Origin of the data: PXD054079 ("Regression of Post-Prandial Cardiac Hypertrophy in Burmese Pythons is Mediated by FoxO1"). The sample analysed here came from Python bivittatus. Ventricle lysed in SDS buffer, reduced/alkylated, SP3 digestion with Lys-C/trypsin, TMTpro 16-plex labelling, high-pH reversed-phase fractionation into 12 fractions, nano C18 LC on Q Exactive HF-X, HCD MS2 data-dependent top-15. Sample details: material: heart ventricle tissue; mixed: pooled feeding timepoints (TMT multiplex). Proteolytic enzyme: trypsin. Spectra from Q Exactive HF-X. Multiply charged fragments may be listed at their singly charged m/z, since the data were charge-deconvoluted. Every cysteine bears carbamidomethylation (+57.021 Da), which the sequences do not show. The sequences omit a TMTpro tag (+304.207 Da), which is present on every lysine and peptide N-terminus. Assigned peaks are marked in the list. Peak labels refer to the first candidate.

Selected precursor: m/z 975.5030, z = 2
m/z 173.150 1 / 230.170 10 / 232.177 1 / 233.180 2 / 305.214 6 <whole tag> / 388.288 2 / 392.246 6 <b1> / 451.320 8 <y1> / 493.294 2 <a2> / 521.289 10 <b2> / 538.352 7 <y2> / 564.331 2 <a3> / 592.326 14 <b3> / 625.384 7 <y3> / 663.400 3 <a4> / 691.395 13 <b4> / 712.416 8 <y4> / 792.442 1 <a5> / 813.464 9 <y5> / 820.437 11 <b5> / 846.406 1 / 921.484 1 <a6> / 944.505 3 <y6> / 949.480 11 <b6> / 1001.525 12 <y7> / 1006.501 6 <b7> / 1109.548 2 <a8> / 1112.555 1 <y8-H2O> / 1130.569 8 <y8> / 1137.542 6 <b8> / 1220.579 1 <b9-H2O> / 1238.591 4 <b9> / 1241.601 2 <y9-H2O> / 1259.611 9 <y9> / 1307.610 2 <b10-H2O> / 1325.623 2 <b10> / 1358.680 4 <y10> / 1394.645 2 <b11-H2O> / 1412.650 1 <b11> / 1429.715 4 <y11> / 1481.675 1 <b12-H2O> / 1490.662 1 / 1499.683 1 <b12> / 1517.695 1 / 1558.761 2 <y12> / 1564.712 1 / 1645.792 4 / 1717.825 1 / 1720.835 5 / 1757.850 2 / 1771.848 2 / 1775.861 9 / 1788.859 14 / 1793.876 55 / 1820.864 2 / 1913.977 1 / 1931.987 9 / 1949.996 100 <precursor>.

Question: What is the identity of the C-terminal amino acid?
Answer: Lysine, K.

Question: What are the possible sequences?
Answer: SEAVEEGMTSSSK (prob. 99%)

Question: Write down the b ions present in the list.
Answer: b1, b2, b3, b4, b5, b6, b7, b8, b9, b10, b11 and b12.